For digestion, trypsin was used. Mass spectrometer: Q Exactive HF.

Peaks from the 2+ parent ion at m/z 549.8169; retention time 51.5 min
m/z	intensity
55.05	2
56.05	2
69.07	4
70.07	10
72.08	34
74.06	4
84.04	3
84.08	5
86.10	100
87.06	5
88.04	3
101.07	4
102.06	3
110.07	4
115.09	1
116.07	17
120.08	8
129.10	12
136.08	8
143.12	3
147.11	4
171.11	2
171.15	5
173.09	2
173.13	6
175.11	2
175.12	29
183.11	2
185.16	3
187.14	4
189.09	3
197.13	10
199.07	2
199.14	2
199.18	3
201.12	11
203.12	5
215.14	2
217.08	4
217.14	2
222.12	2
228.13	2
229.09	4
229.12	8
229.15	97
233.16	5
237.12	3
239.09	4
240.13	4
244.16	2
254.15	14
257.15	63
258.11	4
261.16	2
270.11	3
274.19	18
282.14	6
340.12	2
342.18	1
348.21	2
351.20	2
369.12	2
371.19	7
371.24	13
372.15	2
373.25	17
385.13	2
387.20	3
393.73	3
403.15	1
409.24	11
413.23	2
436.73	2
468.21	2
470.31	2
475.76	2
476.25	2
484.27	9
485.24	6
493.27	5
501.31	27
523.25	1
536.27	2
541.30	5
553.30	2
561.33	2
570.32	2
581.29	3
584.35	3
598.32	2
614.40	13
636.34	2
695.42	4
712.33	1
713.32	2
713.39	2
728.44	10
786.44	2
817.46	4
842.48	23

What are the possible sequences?
#1 IE[+14.0157]NNLQVVR [probable, 90%]

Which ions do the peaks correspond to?
imm(V) = 72.08, imm(Q-NH3) = 84.04, imm(L/I) = 86.10, imm(N) = 87.06, imm(Q) = 101.07, int. VV-CO = 171.15, y1+ = 175.12, int. VV = 199.14, int. NL = 228.13, int. NN = 229.09, a2+ = 229.15, b2+ = 257.15, int. E[+14.0157]N = 258.11, y2+ = 274.19, int. NNL = 342.18, b3+ = 371.19, int. E[+14.0157]NN = 372.15, y3+ = 373.25, y7-NH3++ = 413.23, b4-NH3+ = 468.21, y8-H2O++ = 484.27, b4+ = 485.24, y8++ = 493.27, y4+ = 501.31, prec-NH3++ = 541.30, a5+ = 570.32, b5-NH3+ = 581.29, b5+ = 598.32, y5+ = 614.40, y6+ = 728.44, y7+ = 842.48

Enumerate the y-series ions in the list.
y1, y2, y3, y4, y5, y6, y7 and y8.